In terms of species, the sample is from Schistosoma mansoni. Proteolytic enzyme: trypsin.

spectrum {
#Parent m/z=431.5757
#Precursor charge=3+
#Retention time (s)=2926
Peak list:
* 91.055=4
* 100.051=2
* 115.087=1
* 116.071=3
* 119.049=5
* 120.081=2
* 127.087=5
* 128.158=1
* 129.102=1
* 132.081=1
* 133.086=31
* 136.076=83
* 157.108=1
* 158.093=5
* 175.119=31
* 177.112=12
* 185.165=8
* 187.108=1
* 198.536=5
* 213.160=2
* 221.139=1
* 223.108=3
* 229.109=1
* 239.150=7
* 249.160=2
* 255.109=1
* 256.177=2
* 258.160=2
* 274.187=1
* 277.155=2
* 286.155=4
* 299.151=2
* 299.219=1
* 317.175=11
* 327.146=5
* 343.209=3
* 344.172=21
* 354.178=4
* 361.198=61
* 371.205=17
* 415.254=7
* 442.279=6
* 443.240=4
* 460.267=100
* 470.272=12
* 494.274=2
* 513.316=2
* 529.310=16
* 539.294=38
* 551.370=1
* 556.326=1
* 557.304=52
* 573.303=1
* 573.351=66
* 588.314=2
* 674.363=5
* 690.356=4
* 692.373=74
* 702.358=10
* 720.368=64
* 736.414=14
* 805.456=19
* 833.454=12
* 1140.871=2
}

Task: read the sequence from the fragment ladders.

In neutral form, the 3+ precursor at m/z 431.5757 has a mass of 1291.705 Da.

The y ladder begins at 19.018 (water plus a proton) and is read from the C-terminus:
y1 175.119: +156.101 = R
y2 361.198: +186.079 = W
y3 460.267: +99.069 = V
y4 573.351: +113.084 = L/I
y5 736.414: +163.063 = Y
Difference between MH+ and the last y ion: 556.30 = a gap of unknown composition

Reading from the N-terminal end, the b series starts at a proton (1.007):
b2 256.177: +255.170 = a gap that could be R + V
b3 371.205: +115.028 = D
b4 470.272: +99.067 = V
b5 557.304: +87.032 = S
b6 720.368: +163.064 = Y
b7 833.454: +113.086 = L/I
Final b -> MH+ less water: 441.25 = a gap of unknown composition

Sequence with mass gaps: <255.170>DVSYLVWR. Read L as L or I.

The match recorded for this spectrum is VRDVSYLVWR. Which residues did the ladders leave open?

Gap 255.170 -> VR (255.170)
The whole peptide comes to 1291.704 Da, against 1291.705 measured.

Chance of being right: 99%
Fragment matches:
  460.267 y(3)
  136.076 immonium Y
  692.373 a(6)
  573.351 y(4)
  720.368 b(6)
  361.198 y(2)
  557.304 b(5)
  539.294 b(5)-18
  175.119 y(1)
  344.172 y(2)-17
  805.456 a(7)
  371.205 b(3)
  529.310 a(5)
  736.414 y(5)
  470.272 b(4)
  833.454 b(7)
  702.358 b(6)-18
  185.165 int(LV-28)
  239.150 b(2)-17
  442.279 a(4)
  158.093 y(1)-17
  354.178 b(3)-17
  286.155 int(VW)
  443.240 y(3)-17
  343.209 a(3)
  258.160 int(VW-28)
  277.155 int(YL)
  249.160 int(YL-28)
  256.177 b(2)
  213.160 int(LV)
  588.314 y(9)-18^2
  556.326 y(4)-17
  187.108 int(VS)
  157.108 y(1)-18